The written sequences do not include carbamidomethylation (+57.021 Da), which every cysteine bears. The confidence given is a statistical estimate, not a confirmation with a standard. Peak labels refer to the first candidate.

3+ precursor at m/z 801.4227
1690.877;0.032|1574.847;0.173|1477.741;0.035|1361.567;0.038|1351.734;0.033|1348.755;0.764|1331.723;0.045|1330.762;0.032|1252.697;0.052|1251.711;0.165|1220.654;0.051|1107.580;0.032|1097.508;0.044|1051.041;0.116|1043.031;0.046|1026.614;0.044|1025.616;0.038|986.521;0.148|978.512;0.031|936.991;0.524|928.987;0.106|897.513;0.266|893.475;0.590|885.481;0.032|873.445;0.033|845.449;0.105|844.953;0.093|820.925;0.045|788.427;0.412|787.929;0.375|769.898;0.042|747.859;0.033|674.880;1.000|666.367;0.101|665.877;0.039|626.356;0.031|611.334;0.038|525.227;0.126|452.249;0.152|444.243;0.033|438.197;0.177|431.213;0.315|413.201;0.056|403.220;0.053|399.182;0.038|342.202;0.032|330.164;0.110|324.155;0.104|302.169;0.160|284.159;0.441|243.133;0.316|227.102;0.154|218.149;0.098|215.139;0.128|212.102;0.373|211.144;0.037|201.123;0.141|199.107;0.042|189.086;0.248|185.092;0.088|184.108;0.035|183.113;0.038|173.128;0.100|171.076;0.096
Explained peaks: y12^2 674.880, y12 1348.755, y16^2 893.475, y17^2 936.991, b3-18 284.159, y14^2 13C 788.427, y14^2 787.929, internal-PN 212.102, internal-LE 243.133, b4 431.213, y8 897.513, b2 189.086, internal-PNPE 438.197, y14 1574.847, y11 1251.711, b3 302.169, internal-PE 227.102, internal-PPEK 452.249, y18^2 986.521, y2-17 201.123, internal-LE-28 215.139, y19^2 1051.041, y3-17 330.164, y15^2 13C 845.449, internal-PEP 324.155, y12-17^2 666.367, y2 218.149, b2-18 171.076, y15^2 844.953, internal-SP 185.092, b4-18 413.201, a4 403.220, y12-17 1331.723, y9 13C 1026.614, internal-TP 199.107, y12-18^2 665.877, y9 1025.616, internal-PN-28 184.108, y4 444.243, internal-LEV 342.202, y20^2 1107.580, y11^2 626.356
Sequences that fit:
1) TSLEVSPNPEPPEKPVRTPEAK - confident
Modifications: none
Molecular formula: C105H172N28O36
Theoretical neutral mass: 2401.2489 Da
Intensity explained: 89%
Source protein: Bridging integrator 2 (BIN2, Q9UBW5)
Residues: 461-482
Protein's organism: Homo sapiens
Observed mass: 2401.246 Da
Order not fixed by the main ion series: T1-S2, P9-E10, P12-E13, P15-T18, P19-E20, A21-K22

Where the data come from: Material from Homo sapiens was analysed. Sample details: clinical group: rheumatoid arthritis; material: CD4+ T cells; treatment: tocilizumab; time: 4 months; method: LC-MS/MS Q Exactive. The sample was digested using trypsin. Precursor fragmentation: HCD.